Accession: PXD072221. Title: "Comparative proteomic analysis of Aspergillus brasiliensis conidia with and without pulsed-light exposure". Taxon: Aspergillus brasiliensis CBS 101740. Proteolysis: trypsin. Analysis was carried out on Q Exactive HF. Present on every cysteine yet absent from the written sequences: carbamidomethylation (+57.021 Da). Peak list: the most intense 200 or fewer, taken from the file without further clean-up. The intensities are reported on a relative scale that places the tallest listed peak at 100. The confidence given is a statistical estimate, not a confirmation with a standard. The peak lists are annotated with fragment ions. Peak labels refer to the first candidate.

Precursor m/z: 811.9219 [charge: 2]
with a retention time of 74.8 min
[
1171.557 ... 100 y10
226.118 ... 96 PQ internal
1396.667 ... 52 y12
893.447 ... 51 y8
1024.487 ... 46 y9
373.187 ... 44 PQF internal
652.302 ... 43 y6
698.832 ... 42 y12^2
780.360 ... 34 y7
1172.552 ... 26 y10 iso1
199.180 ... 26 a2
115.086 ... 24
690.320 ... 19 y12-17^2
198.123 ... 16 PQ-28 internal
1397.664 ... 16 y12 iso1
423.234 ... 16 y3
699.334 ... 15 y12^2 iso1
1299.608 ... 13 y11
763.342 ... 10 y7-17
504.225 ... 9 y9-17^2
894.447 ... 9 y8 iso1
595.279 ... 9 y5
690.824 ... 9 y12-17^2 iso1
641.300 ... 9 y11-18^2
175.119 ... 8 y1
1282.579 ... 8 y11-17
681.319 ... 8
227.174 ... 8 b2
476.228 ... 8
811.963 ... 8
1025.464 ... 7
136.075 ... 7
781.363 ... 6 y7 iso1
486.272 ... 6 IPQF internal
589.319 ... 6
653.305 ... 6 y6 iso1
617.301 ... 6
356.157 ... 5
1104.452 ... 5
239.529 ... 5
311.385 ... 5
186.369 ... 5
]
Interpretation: IIPQFMLQGGDFTR
Estimated confidence: 99%
Modified residues: none | Calculated mass: 1621.8286 Da | Explained intensity: 89% | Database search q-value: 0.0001 | From protein: Peptidyl-prolyl cis-trans isomerase (ASPBRDRAFT_42598, A0A1L9UMX5) | Protein positions: 62-75 | Measured neutral mass: 1621.829 Da | Residues the ladder does not order: G10-D11, F12-T13